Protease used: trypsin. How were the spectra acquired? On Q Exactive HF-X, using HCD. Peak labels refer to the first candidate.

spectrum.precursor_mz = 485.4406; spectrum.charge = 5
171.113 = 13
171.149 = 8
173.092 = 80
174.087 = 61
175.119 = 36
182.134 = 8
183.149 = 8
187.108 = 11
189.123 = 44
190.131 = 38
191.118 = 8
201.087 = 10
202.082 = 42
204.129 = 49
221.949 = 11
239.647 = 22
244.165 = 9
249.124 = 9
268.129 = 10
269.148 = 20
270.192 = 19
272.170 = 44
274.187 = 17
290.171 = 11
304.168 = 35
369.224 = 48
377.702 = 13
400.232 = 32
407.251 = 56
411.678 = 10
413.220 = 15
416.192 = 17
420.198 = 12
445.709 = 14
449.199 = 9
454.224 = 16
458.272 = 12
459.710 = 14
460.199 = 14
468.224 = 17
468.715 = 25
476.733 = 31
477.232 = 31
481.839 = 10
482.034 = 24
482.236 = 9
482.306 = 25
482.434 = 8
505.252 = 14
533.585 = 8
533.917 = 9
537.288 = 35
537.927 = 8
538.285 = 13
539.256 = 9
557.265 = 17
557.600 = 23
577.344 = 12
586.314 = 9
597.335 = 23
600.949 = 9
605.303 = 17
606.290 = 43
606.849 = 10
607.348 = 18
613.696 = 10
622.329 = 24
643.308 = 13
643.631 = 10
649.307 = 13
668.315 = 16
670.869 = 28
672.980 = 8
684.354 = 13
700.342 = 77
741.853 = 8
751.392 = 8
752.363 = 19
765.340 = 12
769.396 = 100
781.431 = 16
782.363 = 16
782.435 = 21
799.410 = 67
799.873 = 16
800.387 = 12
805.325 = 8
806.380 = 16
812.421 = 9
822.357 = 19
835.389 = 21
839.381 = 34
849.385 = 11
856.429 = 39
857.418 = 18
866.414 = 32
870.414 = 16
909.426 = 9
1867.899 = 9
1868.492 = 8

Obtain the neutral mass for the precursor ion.
The value is 2422.167 Da, the product of (m/z − 1.00728) and 5.

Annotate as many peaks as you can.
175.12 -> y1 | 272.17 -> y2 | 400.23 -> y3 | 537.29 -> y4 | 269.15 -> y4^2 | 684.35 -> y5 | 812.42 -> y6 | 799.87 -> y12^2 | 533.59 -> y12^3 | 835.39 -> y13^2 | 557.27 -> y13^3 | 606.29 -> y14^3 | 649.31 -> y15^3 | 672.98 -> y16^3 | 270.19 -> b2 | 407.25 -> b3 | 204.13 -> b3^2 | 239.65 -> b4^2 | 304.17 -> b5^2 | 377.70 -> b6^2 | 413.22 -> b7^2 | 806.38 -> b13^2 | 537.93 -> b13^3 | 870.41 -> b14^2 | 481.84 -> precursor-H2O^5 | 482.03 -> precursor-NH3^5 | 482.24 -> precursor-NH3^5 isotope | 482.43 -> precursor-NH3^5 2nd isotope | 533.92 -> y12^3 isotope | 557.60 -> y13^3 isotope

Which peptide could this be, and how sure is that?
RLHAEFAAERDWEQFHQPR (0.99)

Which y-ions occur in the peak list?
y1, y2, y3, y4, y5, y6, y12, y13, y14, y15 and y16.

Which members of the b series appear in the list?
b2, b3, b4, b5, b6, b7, b13 and b14.

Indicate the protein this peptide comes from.
dCTP pyrophosphatase 1 (DCTPP1, Q9H773), residues 36 to 54.

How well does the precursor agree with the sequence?
Compared with the calculated m/z (485.4409), the error amounts to -0.5 ppm.